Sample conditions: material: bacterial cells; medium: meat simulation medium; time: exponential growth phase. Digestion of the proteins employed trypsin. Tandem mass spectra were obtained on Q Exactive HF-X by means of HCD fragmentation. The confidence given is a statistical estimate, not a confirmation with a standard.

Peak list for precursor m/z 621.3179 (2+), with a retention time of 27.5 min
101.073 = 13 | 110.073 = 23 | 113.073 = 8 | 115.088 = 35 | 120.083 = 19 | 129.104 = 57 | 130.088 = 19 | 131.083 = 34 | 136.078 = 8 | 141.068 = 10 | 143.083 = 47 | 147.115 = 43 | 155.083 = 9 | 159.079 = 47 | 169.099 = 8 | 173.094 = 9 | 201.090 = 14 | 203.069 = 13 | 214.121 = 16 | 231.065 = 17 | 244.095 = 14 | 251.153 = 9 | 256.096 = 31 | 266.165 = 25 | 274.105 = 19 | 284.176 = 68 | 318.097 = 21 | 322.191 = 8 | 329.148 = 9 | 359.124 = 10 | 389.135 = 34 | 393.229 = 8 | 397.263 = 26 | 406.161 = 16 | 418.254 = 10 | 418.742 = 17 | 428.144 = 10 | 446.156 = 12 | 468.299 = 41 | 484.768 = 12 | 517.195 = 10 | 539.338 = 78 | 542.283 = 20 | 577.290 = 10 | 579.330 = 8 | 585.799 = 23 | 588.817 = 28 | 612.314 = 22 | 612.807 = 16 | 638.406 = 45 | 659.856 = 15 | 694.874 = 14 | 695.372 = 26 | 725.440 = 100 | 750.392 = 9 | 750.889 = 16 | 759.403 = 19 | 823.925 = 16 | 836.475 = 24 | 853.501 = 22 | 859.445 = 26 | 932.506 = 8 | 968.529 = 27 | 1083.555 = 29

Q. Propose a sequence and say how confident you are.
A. ASDDQSVAALHK
Assignment confidence: 99%

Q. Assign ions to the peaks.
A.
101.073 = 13 immonium Q | 110.073 = 23 immonium H | 113.073 = 8 none | 115.088 = 35 internal AA-CO | 120.083 = 19 none | 129.104 = 57 y1-H2O | 130.088 = 19 y1-NH3 | 131.083 = 34 a2 | 136.078 = 8 none | 141.068 = 10 b2-H2O | 143.083 = 47 internal AA | 147.115 = 43 y1 | 155.083 = 9 none | 159.079 = 47 b2 | 169.099 = 8 none | 173.094 = 9 none | 201.090 = 14 none | 203.069 = 13 internal SD | 214.121 = 16 none | 231.065 = 17 internal DD | 244.095 = 14 internal DQ | 251.153 = 9 internal LH | 256.096 = 31 b3-H2O | 266.165 = 25 y2-H2O | 274.105 = 19 b3 | 284.176 = 68 y2 | 318.097 = 21 internal SDD | 322.191 = 8 internal ALH | 329.148 = 9 none | 359.124 = 10 internal DDQ | 389.135 = 34 b4 | 393.229 = 8 internal AALH | 397.263 = 26 y3 | 406.161 = 16 none | 418.254 = 10 none | 418.742 = 17 y8-NH3++ | 428.144 = 10 none | 446.156 = 12 internal SDDQ | 468.299 = 41 y4 | 484.768 = 12 y9++ | 517.195 = 10 b5 | 539.338 = 78 y5 | 542.283 = 20 y10++ | 577.290 = 10 y11-NH3++ | 579.330 = 8 none | 585.799 = 23 y11++ | 588.817 = 28 none | 612.314 = 22 p-H2O++ | 612.807 = 16 p-NH3++ | 638.406 = 45 y6 | 659.856 = 15 none | 694.874 = 14 none | 695.372 = 26 none | 725.440 = 100 y7 | 750.392 = 9 none | 750.889 = 16 none | 759.403 = 19 none | 823.925 = 16 none | 836.475 = 24 y8-NH3 | 853.501 = 22 y8 | 859.445 = 26 none | 932.506 = 8 none | 968.529 = 27 y9 | 1083.555 = 29 y10